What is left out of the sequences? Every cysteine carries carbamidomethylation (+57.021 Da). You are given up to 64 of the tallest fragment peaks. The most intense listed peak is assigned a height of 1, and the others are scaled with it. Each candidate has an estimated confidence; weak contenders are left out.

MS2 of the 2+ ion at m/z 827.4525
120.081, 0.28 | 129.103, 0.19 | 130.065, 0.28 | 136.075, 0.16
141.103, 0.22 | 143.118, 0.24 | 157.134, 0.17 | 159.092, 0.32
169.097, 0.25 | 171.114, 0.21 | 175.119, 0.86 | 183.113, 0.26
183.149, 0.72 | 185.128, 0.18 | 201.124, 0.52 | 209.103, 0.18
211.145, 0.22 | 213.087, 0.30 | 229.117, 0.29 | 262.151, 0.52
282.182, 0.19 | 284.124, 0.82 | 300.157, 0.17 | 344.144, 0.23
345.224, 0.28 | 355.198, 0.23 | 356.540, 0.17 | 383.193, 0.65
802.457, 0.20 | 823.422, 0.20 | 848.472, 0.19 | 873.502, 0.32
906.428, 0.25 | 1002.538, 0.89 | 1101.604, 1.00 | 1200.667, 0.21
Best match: VAPDAVVEASWALLGR (confidence 99%)
Elemental formula: C75H120N20O22
Theoretical neutral mass: 1652.8886 Da
Precursor error: +1.1 ppm
Measured neutral mass: 1652.890 Da
Peaks accounted for: y10 = 1101.604, y9 = 1002.538, y1 = 175.119, int APD = 284.124, b4 = 383.193, int VE-CO = 201.124, y8 = 873.502, W immonium = 159.092, int PD = 213.087, int VE = 229.117, y3 = 345.224, int AP = 169.097, a2 = 143.118, a4 = 355.198, int AP-CO = 141.103, b2 = 171.114, y11 = 1200.667, y7 = 802.457, int AL = 185.128, int AL-CO = 157.134, int VEA = 300.157

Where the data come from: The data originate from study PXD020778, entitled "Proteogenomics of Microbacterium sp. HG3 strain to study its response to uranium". The sample material stems from Microbacterium sp. Conditions of this sample: strain: HG3. The peptides result from digestion with trypsin. Note that the instrument was Q Exactive HF.